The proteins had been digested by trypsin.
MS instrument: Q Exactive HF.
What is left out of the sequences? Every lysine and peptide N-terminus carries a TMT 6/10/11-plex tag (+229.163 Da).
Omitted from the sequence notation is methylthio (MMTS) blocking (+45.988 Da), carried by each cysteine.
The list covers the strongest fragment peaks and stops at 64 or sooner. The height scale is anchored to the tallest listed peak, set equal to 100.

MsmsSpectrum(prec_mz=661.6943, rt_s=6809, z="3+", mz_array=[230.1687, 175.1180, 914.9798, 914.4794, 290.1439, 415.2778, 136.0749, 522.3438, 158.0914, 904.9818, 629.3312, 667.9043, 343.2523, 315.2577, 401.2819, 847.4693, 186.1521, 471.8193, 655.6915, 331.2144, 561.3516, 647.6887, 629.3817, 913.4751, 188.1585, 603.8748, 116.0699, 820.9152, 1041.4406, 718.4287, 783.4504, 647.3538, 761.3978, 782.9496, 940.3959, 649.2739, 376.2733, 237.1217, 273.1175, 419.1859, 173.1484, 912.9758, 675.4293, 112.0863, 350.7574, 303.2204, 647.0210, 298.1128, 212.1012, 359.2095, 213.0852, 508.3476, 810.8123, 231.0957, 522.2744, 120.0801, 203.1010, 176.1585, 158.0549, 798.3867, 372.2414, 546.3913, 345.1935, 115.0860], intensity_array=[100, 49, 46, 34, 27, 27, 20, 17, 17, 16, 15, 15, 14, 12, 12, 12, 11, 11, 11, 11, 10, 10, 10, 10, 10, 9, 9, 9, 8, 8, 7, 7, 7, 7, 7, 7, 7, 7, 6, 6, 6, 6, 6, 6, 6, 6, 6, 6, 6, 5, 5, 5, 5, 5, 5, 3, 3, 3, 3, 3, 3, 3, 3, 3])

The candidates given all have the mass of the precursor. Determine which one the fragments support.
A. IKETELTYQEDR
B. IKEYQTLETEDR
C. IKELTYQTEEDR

It is C, IKELTYQTEEDR.

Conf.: 0.99
Explained peaks: intact tag = 230.1687, y1 = 175.1180, y2 = 290.1439, b3^2 = 415.2778, imm(Y) = 136.0749, b5^2 = 522.3438, y1-NH3 = 158.0914, b11^2 = 904.9818, b7^2 = 667.9043, b1 = 343.2523, a1 = 315.2577, b10^2 = 847.4693, b4^2 = 471.8193, precursor-H2O^3 = 655.6915, b6^2 = 603.8748, y11^2 = 820.9152, y8 = 1041.4406, b8^2 = 718.4287, b9^2 isotope = 783.4504, b9^2 = 782.9496, y7 = 940.3959, y5 = 649.2739, y2-NH3 = 273.1175, y3 = 419.1859, imm(R-NH3) = 112.0863, b2^2 = 350.7574, int(TE-H2O) = 213.0852, int(TE) = 231.0957, int(TE-CO) = 203.1010